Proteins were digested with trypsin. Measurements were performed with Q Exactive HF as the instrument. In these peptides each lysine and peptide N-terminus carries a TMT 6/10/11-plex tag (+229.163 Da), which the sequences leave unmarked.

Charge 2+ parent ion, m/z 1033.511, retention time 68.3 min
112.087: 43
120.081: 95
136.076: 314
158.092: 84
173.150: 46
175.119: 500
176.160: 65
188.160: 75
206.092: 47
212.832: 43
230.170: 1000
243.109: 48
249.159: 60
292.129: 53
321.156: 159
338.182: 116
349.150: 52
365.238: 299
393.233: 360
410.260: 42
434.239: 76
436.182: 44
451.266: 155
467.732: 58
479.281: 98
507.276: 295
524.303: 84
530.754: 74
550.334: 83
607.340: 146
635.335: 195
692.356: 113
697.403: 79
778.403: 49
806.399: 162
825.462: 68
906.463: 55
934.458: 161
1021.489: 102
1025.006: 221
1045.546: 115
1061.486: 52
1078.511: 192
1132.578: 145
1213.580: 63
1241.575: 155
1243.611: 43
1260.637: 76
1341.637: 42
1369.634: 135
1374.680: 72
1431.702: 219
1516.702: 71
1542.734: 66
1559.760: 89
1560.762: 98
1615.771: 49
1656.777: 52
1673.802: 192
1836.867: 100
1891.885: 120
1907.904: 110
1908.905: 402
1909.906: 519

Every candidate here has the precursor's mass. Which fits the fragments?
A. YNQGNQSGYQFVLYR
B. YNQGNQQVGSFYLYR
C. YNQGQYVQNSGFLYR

A; YNQGNQSGYQFVLYR. How many b and y ions does each candidate match? 25 for A, 17 for B and 13 for C.

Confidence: 0.99
Annotated peaks:
mz,ion
112.09,R-NH3 immonium
120.08,F immonium
136.08,Y immonium
158.09,y1-NH3
175.12,y1
230.17,intact tag
243.11,internal NQ
292.13,internal YQ
321.16,y2-NH3
338.18,y2
349.15,internal GYQ
365.24,a1
393.23,b1
434.24,y3-NH3
436.18,internal QSGY
451.27,y3
479.28,a2
507.28,b2
550.33,y4
607.34,a3
635.34,b3
692.36,b4
697.40,y5
778.40,a5
806.40,b5
825.46,y6
906.46,a6
934.46,b6
1021.49,b7
1025.01,prec-NH3^2+
1045.55,y8
1061.49,b8-NH3
1078.51,b8
1132.58,y9
1213.58,a9
1241.58,b9
1243.61,y10-NH3
1260.64,y10
1341.64,a10
1369.63,b10
1374.68,y11
1431.70,y12
1516.70,b11
1542.73,y13-NH3
1559.76,y13
1560.76,y13 isotope
1615.77,b12
1656.78,y14-NH3
1673.80,y14